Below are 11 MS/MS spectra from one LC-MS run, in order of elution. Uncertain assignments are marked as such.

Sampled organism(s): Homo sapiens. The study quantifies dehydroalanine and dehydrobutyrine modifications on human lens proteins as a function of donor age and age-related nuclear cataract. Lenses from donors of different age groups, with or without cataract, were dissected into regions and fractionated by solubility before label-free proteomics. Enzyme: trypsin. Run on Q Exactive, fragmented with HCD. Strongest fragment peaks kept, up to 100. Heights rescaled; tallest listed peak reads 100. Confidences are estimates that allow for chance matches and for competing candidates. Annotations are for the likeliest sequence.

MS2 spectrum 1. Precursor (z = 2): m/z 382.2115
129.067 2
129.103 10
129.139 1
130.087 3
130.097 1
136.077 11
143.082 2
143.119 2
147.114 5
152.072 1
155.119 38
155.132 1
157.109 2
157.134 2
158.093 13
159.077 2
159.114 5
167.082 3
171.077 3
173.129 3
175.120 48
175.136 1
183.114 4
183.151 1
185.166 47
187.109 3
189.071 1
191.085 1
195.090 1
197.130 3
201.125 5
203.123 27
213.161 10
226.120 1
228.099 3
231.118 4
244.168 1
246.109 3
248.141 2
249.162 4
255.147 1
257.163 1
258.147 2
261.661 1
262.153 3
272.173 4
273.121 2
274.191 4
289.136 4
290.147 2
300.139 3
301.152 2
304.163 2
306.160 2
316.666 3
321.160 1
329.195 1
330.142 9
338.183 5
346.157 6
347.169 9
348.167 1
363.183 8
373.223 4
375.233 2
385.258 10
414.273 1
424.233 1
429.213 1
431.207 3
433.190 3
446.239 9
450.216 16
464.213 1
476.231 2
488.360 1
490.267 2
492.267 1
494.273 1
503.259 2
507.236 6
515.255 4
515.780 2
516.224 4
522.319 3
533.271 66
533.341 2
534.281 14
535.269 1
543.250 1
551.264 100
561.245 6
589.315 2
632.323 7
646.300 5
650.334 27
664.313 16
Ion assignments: 157.11 y1-H2O | 158.09 y1-NH3 | 173.13 internal VT-CO | 175.12 y1 | 183.11 internal VT-H2O | 185.17 a2 | 189.07 internal GM | 201.13 internal VT | 213.16 b2 | 228.10 internal TSG-H2O | 246.11 internal TSG | 289.14 y2-NH3 | 306.16 y2 | 316.67 y6-H2O++ | 346.16 y3-NH3 | 363.18 y3 | 433.19 y4-NH3 | 450.22 y4 | 551.26 y5 | 632.32 y6-H2O | 650.33 y6
Leading candidate: IVTSGMR (prob. 99%)
Modifications: none
Theoretical neutral mass: 762.4058 Da
Mass error: +3.5 ppm
Bond coverage: 6 of 6
Taxon: Homo sapiens

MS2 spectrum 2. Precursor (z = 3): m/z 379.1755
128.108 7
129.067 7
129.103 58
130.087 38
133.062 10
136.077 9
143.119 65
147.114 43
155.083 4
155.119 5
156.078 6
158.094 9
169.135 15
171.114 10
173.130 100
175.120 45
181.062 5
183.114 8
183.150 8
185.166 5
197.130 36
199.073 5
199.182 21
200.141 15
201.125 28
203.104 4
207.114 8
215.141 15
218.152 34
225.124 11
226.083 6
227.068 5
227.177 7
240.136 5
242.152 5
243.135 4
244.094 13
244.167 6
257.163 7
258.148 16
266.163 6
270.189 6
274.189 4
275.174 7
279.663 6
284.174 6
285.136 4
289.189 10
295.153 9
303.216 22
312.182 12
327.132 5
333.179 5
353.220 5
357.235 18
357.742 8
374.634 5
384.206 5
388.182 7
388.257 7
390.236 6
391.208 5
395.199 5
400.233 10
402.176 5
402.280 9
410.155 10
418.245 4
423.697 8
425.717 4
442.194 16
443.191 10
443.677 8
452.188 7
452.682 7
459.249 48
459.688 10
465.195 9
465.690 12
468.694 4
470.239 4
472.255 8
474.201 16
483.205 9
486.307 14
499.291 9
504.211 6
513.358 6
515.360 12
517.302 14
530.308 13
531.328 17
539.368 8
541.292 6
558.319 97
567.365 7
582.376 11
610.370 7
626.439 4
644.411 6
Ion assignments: 129.10 y1-H2O | 130.09 y1-NH3 | 143.12 a2 | 147.11 y1 | 171.11 b2 | 200.14 y2-H2O | 201.13 y2-NH3 | 218.15 y2 | 333.18 y3 | 402.18 b7++ | 459.69 b8++ | 470.24 y4 | 474.20 y8-H2O++ | 483.21 y8++
Leading candidate: GLENTLHDAK with a calcium ion in place of two protons (+37.947 Da); the site is not settled (prob. 90%)
Taxon: Homo sapiens

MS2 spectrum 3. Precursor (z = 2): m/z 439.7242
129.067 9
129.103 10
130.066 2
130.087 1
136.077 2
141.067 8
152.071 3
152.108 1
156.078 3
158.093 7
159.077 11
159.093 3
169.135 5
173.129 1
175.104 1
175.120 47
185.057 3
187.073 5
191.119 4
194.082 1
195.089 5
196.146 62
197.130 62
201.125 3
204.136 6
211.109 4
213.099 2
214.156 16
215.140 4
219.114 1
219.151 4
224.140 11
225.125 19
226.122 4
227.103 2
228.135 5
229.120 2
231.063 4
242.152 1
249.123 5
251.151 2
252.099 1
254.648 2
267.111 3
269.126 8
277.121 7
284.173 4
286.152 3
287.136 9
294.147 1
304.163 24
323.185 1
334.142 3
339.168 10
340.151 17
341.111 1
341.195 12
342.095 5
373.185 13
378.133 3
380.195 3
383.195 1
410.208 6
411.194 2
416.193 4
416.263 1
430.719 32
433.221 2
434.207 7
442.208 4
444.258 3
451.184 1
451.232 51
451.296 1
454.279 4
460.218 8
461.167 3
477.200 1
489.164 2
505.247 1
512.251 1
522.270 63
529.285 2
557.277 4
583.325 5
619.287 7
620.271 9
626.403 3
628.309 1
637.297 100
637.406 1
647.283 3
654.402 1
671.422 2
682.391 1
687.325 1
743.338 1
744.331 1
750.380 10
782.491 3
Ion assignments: 158.09 y1-NH3 | 159.08 internal DA-CO | 175.12 y1 | 187.07 internal DA | 191.12 internal AF-CO | 201.13 internal LD-CO | 214.16 a2 | 219.11 internal AF | 224.14 b2-H2O | 225.13 b2-NH3 | 229.12 internal LD | 242.15 b2 | 249.12 internal FQ[+0.9840]-CO | 277.12 internal FQ[+0.9840] | 286.15 y2-H2O | 287.14 y2-NH3 | 304.16 y2 | 334.14 internal DAF | 339.17 b3-H2O | 340.15 b3-NH3 | 410.21 b4-H2O | 411.19 b4-NH3 | 430.72 prec-H2O++ | 433.22 y3-H2O | 434.21 y3-NH3 | 451.23 y3 | 505.25 y4-NH3 | 522.27 y4 | 557.28 b5-H2O | 619.29 y5-H2O | 620.27 y5-NH3 | 637.30 y5 | 750.38 y6
Leading candidate: QLDAFQ[+0.9840]R (prob. 99%)
Modifications: deamidation on Q6
Theoretical neutral mass: 877.4294 Da
Mass error: +5.1 ppm
Bond coverage: 6 of 6
Taxon: Homo sapiens

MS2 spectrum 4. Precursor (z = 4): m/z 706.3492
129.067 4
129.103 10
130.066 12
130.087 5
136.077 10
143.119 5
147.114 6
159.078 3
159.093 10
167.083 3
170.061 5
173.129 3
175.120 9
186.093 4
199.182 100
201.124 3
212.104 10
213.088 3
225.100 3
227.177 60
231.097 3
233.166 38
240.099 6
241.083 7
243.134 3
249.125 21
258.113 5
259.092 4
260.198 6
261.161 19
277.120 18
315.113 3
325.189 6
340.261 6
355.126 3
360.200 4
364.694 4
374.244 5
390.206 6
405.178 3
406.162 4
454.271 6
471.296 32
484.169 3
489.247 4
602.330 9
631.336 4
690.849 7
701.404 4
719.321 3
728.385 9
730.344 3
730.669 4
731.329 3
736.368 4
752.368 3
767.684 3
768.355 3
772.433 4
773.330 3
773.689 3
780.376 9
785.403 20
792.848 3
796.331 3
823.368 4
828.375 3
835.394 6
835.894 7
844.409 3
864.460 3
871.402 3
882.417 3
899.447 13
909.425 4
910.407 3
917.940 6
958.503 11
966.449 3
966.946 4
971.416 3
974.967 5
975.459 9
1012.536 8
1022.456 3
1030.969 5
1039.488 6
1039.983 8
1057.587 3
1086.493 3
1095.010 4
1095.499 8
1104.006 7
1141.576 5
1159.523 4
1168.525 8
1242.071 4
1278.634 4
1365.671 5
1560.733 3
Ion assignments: 129.10 y1-H2O | 130.09 y1-NH3 | 147.11 y1 | 199.18 a2 | 212.10 internal PN | 225.10 internal HS | 227.18 b2 | 233.17 internal IF-CO | 243.13 internal EL | 249.13 internal FE-CO | 260.20 y2 | 261.16 internal IF | 277.12 internal FE | 315.11 internal GPC[+57.0215] | 325.19 internal PNL | 340.26 b3 | 364.69 y6++ | 374.24 y3 | 390.21 internal IFE | 406.16 internal FEQ[+0.9840] | 454.27 y4-NH3 | 471.30 y4 | 728.39 y6 | 780.38 y14++ | 785.40 y7 | 828.38 y21+++ | 835.89 y15-NH3++ | 844.41 y15++ | 882.42 y8-NH3 | 899.45 y8 | 909.43 y16-NH3++ | 917.94 y16++ | 966.45 y17-NH3++ | 966.95 y17-NH3++ isotope | 974.97 y17++ | 1012.54 y9 | 1030.97 y18-NH3++ | 1039.49 y18++ | 1039.98 y18++ isotope | 1095.01 y19-H2O++ | 1095.50 y19-NH3++ | 1104.01 y19++ | 1141.58 y10 | 1159.52 y20-H2O++ | 1168.53 y20++ | 1242.07 y21++ | 1278.63 y11 | 1365.67 y12
Leading candidate: IIIFEQ[+0.9840]ENFQGHSHELNGPC[+57.0215]PNLK (prob. 50%); or IIIFEQEN[+0.9840]FQGHSHELNGPC[+57.0215]PNLK (prob. 45%)
Positional isomers that this scan does not fully resolve.
Taxon: Homo sapiens

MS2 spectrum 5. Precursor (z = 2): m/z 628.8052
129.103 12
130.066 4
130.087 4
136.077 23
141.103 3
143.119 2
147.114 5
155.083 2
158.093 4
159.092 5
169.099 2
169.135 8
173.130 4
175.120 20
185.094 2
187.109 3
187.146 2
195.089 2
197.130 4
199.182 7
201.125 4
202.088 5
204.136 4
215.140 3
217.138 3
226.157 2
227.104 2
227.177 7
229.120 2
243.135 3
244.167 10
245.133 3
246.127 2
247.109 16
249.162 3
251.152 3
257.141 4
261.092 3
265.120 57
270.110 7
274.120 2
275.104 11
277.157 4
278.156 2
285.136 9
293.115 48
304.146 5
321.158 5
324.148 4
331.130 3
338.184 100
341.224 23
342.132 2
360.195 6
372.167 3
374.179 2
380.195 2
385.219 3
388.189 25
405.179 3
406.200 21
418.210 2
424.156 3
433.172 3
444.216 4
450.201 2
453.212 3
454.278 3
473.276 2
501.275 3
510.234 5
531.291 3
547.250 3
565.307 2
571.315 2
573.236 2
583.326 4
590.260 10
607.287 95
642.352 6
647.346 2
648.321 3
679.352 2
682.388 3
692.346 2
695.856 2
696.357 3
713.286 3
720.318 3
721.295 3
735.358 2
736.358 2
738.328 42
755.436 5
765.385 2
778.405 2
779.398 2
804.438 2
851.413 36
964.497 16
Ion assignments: 136.08 imm Y | 155.08 internal PG | 158.09 y1-NH3 | 175.12 y1 | 199.18 internal LL-CO | 217.14 internal LM-CO | 227.18 internal LL | 245.13 internal LM | 249.16 internal YL-CO | 265.12 a2 | 270.11 internal PGD | 275.10 b2-H2O | 277.16 internal YL | 293.12 b2 | 304.15 y5++ | 321.16 y2-NH3 | 338.18 y2 | 388.19 b3-H2O | 406.20 b3 | 433.17 internal PGDY | 453.21 y3 | 501.28 b4-H2O | 510.23 y4 | 590.26 y5-NH3 | 607.29 y5 | 720.32 y6-H2O | 721.30 y6-NH3 | 738.33 y6 | 851.41 y7 | 964.50 y8
Leading candidate: Q[+0.9840]YLLMPGDYR (prob. 99%)
Modifications: deamidation on Q1
Theoretical neutral mass: 1255.5907 Da
Mass error: +4.1 ppm
Bond coverage: 8 of 9
Taxon: Homo sapiens

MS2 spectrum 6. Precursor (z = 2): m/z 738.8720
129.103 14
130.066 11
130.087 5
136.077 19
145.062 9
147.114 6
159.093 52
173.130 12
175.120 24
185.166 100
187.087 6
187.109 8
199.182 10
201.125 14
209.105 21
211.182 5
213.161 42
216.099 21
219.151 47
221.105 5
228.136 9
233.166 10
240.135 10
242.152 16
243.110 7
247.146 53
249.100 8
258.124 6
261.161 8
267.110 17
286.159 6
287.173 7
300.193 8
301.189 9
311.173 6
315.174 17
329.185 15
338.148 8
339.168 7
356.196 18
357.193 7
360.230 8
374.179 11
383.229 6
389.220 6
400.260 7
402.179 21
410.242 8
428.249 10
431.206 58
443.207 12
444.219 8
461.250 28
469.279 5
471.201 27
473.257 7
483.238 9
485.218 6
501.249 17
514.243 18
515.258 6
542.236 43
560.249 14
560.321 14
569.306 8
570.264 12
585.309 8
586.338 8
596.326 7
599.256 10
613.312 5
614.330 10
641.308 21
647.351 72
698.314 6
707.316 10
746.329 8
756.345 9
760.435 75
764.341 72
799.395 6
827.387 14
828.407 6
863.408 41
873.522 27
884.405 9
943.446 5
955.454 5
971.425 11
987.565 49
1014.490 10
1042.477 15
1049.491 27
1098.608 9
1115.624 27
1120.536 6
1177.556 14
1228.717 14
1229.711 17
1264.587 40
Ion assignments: 159.09 imm W | 185.17 a2 | 213.16 b2 | 216.10 internal SGA | 300.19 b3 | 329.19 internal LSGA | 338.15 internal EHA | 357.19 internal AWV | 400.26 a5 | 402.18 internal SGAW | 410.24 b5-H2O | 428.25 b5 | 431.21 y4 | 471.20 internal GFEH | 485.22 internal FEHA | 542.24 y5-H2O | 560.25 y5 | 586.34 a6 | 596.33 b6-H2O | 614.33 b6 | 707.32 y6 | 746.33 y7-H2O | 764.34 y7 | 863.41 y8 | 1049.49 y9 | 1120.54 y10 | 1177.56 y11 | 1264.59 y12
Leading candidate: VLSGAWVGFEHAGF (prob. 99%)
Modifications: none
Theoretical neutral mass: 1475.7197 Da
Mass error: +6.6 ppm
Bond coverage: 9 of 13
Taxon: Homo sapiens

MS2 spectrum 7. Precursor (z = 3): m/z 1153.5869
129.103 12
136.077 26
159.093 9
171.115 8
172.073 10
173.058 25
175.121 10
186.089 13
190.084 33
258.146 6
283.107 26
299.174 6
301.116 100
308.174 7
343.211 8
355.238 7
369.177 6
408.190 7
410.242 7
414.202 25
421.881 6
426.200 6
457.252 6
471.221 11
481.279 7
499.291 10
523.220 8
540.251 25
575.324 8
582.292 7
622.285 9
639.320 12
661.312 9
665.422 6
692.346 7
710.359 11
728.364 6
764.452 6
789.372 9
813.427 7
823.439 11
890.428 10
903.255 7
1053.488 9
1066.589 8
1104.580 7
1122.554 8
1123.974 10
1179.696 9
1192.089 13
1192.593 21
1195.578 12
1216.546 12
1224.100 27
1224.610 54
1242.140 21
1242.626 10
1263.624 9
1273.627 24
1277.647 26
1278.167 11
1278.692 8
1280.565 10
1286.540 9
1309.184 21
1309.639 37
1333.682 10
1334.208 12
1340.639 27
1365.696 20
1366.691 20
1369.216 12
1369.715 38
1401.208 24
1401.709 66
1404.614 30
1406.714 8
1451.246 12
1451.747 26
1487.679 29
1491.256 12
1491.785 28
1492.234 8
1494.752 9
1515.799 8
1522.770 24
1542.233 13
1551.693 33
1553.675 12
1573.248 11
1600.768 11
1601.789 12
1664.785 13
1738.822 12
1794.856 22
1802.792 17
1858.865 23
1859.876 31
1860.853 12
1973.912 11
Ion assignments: 136.08 imm Y | 173.06 b2 | 175.12 y1 | 186.09 internal GAG | 258.15 internal LGS | 283.11 b3-H2O | 299.17 internal GQL | 301.12 b3 | 308.17 internal LGH | 343.21 y3 | 355.24 internal VALA | 414.20 b4 | 457.25 y4 | 471.22 b5 | 540.25 b6-H2O | 639.32 b7-H2O | 661.31 y6 | 710.36 b8-H2O | 728.36 b8 | 789.37 y8 | 823.44 b9-H2O | 890.43 y9 | 1053.49 y10 | 1192.09 y23-CH4SO++ | 1192.59 y23-CH4SO++ isotope | 1195.58 y22++ | 1216.55 y11 | 1224.10 y23++ | 1224.61 y23++ isotope | 1273.63 y24++ | 1365.70 y26++ | 1369.22 y27-CH4SO++ | 1369.72 y27-CH4SO++ isotope | 1401.21 y27++ | 1401.71 y27++ isotope | 1404.61 y13 | 1487.68 y14-CH4SO | 1492.23 b30-H2O++ | 1522.77 y30++ | 1551.69 y14 | 1600.77 y15-CH4SO | 1664.79 y15 | 1794.86 y17-CH4SO | 1858.87 y17 | 1859.88 y17 isotope
Leading candidate: N[+0.9840]GQLGSVALAVGFSLALGHLFGMYYTGAGM[+15.9949]NPAR selected as M+1 (prob. 90%)
Modifications: deamidation on N1 and oxidation on M30
Theoretical neutral mass: 3456.6959 Da
Bond coverage: 21 of 33
Taxon: Homo sapiens

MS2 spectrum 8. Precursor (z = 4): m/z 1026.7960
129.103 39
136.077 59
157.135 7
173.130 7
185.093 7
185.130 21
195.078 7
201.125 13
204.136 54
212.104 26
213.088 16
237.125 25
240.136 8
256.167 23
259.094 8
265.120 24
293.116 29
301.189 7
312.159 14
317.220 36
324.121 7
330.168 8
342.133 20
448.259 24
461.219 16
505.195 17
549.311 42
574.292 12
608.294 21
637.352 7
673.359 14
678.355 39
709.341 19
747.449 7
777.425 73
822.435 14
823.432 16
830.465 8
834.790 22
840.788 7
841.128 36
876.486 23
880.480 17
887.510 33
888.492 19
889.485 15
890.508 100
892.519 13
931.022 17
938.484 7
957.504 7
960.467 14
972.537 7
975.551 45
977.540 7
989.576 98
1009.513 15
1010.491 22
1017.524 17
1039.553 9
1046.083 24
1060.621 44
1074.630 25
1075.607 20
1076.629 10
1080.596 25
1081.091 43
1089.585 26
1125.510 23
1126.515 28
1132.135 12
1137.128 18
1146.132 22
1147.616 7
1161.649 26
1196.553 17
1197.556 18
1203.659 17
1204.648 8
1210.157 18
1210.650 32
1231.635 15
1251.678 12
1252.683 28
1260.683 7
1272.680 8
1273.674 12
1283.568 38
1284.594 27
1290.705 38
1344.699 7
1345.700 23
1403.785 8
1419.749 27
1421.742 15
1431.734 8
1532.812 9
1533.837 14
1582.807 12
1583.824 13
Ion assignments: 129.10 y1-H2O | 136.08 imm Y | 157.14 a2 | 173.13 internal TV-CO | 185.13 b2 | 201.13 internal TV | 204.14 y2 | 237.13 internal TY-CO | 256.17 b3 | 259.09 internal EE | 265.12 internal TY | 293.12 internal YE | 312.16 internal TVE-H2O | 317.22 y3 | 330.17 internal TVE | 448.26 y4 | 549.31 y5 | 637.35 y12-NH3++ | 678.36 y6 | 747.45 b7 | 777.43 y7 | 840.79 b23+++ | 841.13 b23+++ isotope | 876.49 b8 | 887.51 b16++ | 890.51 y8 | 931.02 b17++ | 972.54 y9-NH3 | 975.55 b9 | 989.58 y9 | 1046.08 b19++ | 1060.62 y10 | 1074.63 b10 | 1080.60 b20-H2O++ | 1081.09 b20-H2O++ isotope | 1089.59 b20++ | 1137.13 b21-H2O++ | 1146.13 b21++ | 1161.65 y11 | 1203.66 b11 | 1210.16 b22++ | 1210.65 b22++ isotope | 1251.68 b23-H2O++ | 1260.68 b23++ | 1272.68 b12-H2O | 1273.67 b12-NH3 | 1290.71 b12 | 1403.79 b13 | 1419.75 y13 | 1532.81 b14 | 1582.81 y14
Leading candidate: ALAYKTVEVVESIEKISTESIQTYEETAVIVETMIGK selected as M+2 (prob. 98%)
Modifications: none
Theoretical neutral mass: 4101.1331 Da
Bond coverage: 28 of 36
Taxon: Homo sapiens

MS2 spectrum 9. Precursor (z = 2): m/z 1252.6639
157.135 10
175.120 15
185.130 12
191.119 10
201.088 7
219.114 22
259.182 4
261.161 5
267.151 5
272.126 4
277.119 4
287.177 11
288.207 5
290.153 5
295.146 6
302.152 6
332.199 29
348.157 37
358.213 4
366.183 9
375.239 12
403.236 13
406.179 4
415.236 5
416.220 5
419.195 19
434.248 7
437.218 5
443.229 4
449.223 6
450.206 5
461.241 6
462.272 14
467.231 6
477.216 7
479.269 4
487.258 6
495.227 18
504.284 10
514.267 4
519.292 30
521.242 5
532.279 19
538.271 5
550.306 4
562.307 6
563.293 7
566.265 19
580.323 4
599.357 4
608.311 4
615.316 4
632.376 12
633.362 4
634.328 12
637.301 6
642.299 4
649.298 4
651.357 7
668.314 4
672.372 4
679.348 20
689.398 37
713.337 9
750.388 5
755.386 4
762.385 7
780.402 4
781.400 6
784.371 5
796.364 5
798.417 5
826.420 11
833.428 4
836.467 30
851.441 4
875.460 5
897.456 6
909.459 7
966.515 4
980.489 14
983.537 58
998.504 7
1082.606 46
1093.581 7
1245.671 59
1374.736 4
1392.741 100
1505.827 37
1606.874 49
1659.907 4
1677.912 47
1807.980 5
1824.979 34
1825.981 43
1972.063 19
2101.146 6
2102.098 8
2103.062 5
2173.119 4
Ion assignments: 157.14 a2 | 175.12 y1 | 185.13 b2 | 191.12 internal FA-CO | 201.09 internal AE | 219.11 internal FA | 261.16 internal IF | 267.15 internal FF-CO | 277.12 internal EF | 288.21 y2 | 295.15 internal FF | 332.20 b3 | 348.16 internal FAE | 358.21 y3-NH3 | 366.18 internal FFA | 375.24 y3 | 403.24 b4 | 461.24 internal IFAE | 462.27 y4 | 467.23 internal FFAT | 495.23 internal FAEF | 504.28 a5 | 514.27 b5-H2O | 519.29 y5 | 532.28 b5 | 632.38 y6 | 651.36 a6 | 672.37 y7-NH3 | 679.35 b6 | 689.40 y7 | 826.42 b7 | 836.47 y8 | 897.46 b8 | 966.52 y9-NH3 | 980.49 b9-H2O | 983.54 y9 | 998.50 b9 | 1082.61 y10 | 1093.58 b10-H2O | 1245.67 y11 | 1374.74 y12-H2O | 1392.74 y12 | 1505.83 y13 | 1606.87 y14 | 1659.91 y15-H2O | 1677.91 y15 | 1824.98 y16 | 1825.98 y16 isotope | 1972.06 y17
Leading candidate: AIFAEFFATLFYVFFGLGSSLR selected as M+1 (prob. 99%)
Modifications: none
Theoretical neutral mass: 2502.2988 Da
Bond coverage: 20 of 21
Taxon: Homo sapiens

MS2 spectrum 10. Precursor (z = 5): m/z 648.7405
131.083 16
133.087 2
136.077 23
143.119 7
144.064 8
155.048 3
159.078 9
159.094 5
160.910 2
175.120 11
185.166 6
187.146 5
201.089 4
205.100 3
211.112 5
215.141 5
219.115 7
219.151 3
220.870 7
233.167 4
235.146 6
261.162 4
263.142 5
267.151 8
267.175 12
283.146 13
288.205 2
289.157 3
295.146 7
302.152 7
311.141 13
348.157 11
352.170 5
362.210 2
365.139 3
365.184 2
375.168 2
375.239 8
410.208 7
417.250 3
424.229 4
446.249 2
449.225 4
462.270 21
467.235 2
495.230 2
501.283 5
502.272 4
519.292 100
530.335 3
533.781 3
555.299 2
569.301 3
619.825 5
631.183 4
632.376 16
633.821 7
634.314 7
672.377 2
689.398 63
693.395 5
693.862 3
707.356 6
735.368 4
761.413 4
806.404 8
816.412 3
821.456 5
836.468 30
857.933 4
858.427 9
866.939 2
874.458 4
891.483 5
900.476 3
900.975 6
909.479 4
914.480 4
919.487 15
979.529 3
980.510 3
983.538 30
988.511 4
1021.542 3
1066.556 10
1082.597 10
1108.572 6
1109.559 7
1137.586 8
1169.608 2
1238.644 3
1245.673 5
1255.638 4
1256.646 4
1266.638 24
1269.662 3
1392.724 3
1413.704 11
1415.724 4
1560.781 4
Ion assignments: 131.08 a2 | 136.08 imm Y | 159.08 b2 | 159.09 imm W | 175.12 y1 | 187.15 internal TL-CO | 201.09 internal AE | 205.10 internal FG | 215.14 internal TL | 219.12 internal FA | 233.17 internal IF-CO | 235.15 internal YV-CO | 261.16 internal IF | 263.14 internal YV | 267.15 internal FF-CO | 283.15 internal FY-CO | 288.21 y2 | 295.15 internal FF | 311.14 internal FY | 348.16 internal FAE | 352.17 internal FFG | 362.21 internal TLF | 375.17 b4-H2O | 375.24 y3 | 410.21 internal FYV | 424.23 internal LFY | 462.27 y4 | 467.24 internal FFAT | 495.23 internal FAEF | 501.28 y5-H2O | 502.27 y5-NH3 | 519.29 y5 | 533.78 b9++ | 569.30 b10++ | 632.38 y6 | 633.82 b11++ | 672.38 y7-NH3 | 689.40 y7 | 707.36 b12++ | 735.37 b6 | 806.40 b7 | 816.41 b14++ | 836.47 y8 | 857.93 b15-H2O++ | 858.43 b15-NH3++ | 866.94 b15++ | 914.48 b16-H2O++ | 919.49 b8 | 983.54 y9 | 1066.56 b9 | 1082.60 y10 | 1137.59 b10 | 1238.64 a11 | 1245.67 y11 | 1266.64 b11 | 1413.70 b12 | 1560.78 b13
Leading candidate: SASFWRAIFAEFFATLFYVFFGLGSSLR selected as M+2 (prob. 99%)
Modifications: none
Theoretical neutral mass: 3236.6488 Da
Bond coverage: 22 of 27
Taxon: Homo sapiens

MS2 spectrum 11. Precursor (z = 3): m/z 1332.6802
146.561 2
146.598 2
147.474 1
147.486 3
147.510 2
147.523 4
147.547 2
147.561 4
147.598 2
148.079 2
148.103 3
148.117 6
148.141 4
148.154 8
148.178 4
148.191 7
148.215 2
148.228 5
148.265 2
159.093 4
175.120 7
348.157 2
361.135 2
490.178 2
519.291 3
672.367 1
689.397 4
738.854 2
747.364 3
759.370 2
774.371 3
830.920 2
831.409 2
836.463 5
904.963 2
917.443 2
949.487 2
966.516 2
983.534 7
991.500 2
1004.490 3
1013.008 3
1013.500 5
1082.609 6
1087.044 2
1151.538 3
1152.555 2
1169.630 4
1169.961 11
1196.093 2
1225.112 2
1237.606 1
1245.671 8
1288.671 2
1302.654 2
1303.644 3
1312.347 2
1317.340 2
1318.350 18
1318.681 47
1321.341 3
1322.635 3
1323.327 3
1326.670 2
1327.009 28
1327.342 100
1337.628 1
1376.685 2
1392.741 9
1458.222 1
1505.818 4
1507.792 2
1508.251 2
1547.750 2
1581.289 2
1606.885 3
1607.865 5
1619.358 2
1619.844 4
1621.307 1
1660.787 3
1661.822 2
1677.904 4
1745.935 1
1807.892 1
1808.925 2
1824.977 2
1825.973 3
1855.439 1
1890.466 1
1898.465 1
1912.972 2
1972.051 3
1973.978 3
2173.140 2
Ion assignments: 159.09 imm W | 175.12 y1 | 348.16 internal FAE | 361.14 b2 | 490.18 b3 | 519.29 y5 | 672.37 y7-NH3 | 689.40 y7 | 738.85 b11-NH3++ | 747.36 b11++ | 759.37 b5 | 774.37 b12-NH3++ | 830.92 b13-NH3++ | 836.46 y8 | 917.44 b7 | 966.52 y9-NH3 | 983.53 y9 | 1004.49 b16-NH3++ | 1013.01 b16++ | 1082.61 y10 | 1151.54 b9 | 1169.63 y30+++ | 1169.96 y30+++ isotope | 1237.61 b20-NH3++ | 1245.67 y11 | 1302.65 b21++ | 1326.67 prec-H2O+++ | 1327.01 prec-NH3+++ | 1327.34 prec-NH3+++ isotope | 1337.63 b10 | 1392.74 y12 | 1505.82 y13 | 1547.75 b12-NH3 | 1606.89 y14 | 1619.36 y28++ | 1677.90 y15 | 1807.89 b14-NH3 | 1824.98 y16 | 1825.97 y16 isotope | 1972.05 y17
Leading candidate: [+43.0058]-MWELRSASFWRAIFAEFFATLFYVFFGLGSSLR (prob. 80%)